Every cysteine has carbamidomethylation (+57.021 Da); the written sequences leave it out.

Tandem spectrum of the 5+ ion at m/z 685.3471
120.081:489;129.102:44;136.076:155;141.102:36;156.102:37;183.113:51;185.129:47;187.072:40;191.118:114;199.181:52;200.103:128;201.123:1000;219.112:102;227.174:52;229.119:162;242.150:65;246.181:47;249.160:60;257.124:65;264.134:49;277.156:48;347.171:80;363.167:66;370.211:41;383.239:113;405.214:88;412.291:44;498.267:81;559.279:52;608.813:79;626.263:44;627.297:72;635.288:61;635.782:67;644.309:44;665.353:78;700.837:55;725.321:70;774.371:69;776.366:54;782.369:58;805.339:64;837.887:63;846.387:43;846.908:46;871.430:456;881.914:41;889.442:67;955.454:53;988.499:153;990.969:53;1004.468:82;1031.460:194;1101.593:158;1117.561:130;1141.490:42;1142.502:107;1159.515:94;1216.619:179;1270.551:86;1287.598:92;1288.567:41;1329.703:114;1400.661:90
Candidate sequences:
1. DLGEENFKALVLIAFAQYLQQCPFEDHVK [0.99]
Modified residues: only the fixed ones; Molecular formula: C157H236N38O46S; Precursor mass error: -0.7 ppm; Cleavages seen: 19 of 28; Protein: Albumin (ALB, P02768); Location: 37-65; Organism: Homo sapiens
Assigned peaks:
| m/z | ion |
|---|---|
| 246.181 | y2 |
| 383.239 | y3 |
| 498.267 | y4 |
| 774.371 | y6 |
| 871.430 | y7 |
| 1031.460 | y8 |
| 1159.515 | y9 |
| 1400.661 | y11 |
| 700.837 | y11²⁺ |
| 782.369 | y12²⁺ |
| 846.387 | y13²⁺ |
| 881.914 | y14²⁺ |
| 955.454 | y15²⁺ |
| 990.969 | y16²⁺ |
| 229.119 | b2 |
| 805.339 | b7 |
| 1004.468 | b9 |
| 1117.561 | b10 |
| 559.279 | b10²⁺ |
| 1216.619 | b11 |
| 608.813 | b11²⁺ |
| 1329.703 | b12 |
| 665.353 | b12²⁺ |
| 129.102 | y1-H2O |
| 1142.502 | y9-NH3 |
| 1270.551 | y10-NH3 |
| 635.288 | y10-H2O²⁺ |
| 635.782 | y10-NH3²⁺ |
| 837.887 | y13-NH3²⁺ |
| 201.123 | a2 |
| 185.129 | AL internal |
| 187.072 | GE internal |
| 191.118 | AF-CO internal |
| 199.181 | LI-CO internal |
| 200.103 | AQ internal |
| 219.112 | AF internal |
| 227.174 | LI internal |
| 242.150 | LQ internal |
| 249.160 | YL-CO internal |
| 257.124 | QQ internal |
| 277.156 | YL internal |
| 347.171 | FAQ internal |
| 363.167 | AQY internal |
| 370.211 | LQQ internal |
| 405.214 | QYL internal |
| 412.291 | KALV internal |
| 725.321 | PFEDHV internal |
| 120.081 | immonium F |
| 136.076 | immonium Y |

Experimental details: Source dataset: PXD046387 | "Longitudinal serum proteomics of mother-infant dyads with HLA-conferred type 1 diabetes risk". Sample: Homo sapiens. Peptides were generated by digestion with trypsin. Setup: Q Exactive HF, HCD.